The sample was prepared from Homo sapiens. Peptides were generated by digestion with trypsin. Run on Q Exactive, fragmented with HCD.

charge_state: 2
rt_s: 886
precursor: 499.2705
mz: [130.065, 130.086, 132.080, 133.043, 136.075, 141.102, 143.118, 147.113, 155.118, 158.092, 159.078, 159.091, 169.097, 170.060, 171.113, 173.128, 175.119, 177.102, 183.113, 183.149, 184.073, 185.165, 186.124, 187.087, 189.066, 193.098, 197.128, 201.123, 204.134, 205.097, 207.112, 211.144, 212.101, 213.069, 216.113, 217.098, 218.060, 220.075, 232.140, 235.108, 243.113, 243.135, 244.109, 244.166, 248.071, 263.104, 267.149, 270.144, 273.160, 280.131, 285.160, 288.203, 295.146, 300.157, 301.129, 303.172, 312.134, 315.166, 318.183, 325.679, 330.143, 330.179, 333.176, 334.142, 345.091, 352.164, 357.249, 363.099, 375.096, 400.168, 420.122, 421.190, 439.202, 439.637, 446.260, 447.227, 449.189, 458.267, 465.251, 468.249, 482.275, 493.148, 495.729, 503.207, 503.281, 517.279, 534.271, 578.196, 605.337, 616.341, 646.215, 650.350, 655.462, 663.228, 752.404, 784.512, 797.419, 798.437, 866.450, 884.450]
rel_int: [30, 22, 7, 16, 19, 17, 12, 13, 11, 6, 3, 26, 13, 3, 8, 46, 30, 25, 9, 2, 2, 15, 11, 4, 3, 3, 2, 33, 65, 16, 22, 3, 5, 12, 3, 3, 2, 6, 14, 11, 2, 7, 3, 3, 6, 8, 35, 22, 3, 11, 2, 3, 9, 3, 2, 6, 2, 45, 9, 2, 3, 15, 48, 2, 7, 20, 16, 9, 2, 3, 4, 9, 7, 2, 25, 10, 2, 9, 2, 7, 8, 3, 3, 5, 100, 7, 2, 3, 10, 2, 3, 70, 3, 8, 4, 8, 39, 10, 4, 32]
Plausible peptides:
1) LSFFGLE(+57.02)K, probability 0.40
2) LSFFGLEK(+57.02), probability 0.30
Precursor neutral mass: 996.526 Da
Labelled peaks under the best match:
ion	m/z
y(4)+	503.28
y(5)+	650.35
y(2)+	333.18
a(2)+	173.13
y(2)-H2O+	315.17
y(6)+	797.42
internal FF-CO	267.15
b(2)+	201.12
y(7)+	884.45
internal FG-CO	177.10
y(3)+	446.26
y(1)-NH3+	130.09
internal SF-CO	207.11
internal FFG	352.16
internal FG	205.10
b(3)-H2O+	330.18
y(1)+	147.11
internal GL-CO	143.12
internal SF	235.11
b(2)-H2O+	183.11
internal FGL	318.18
internal FF	295.15
internal GL	171.11
internal LE(+57.02)	300.16
internal SF-H2O	217.10
y(5)++	325.68
internal FFGL	465.25
b(5)-H2O+	534.27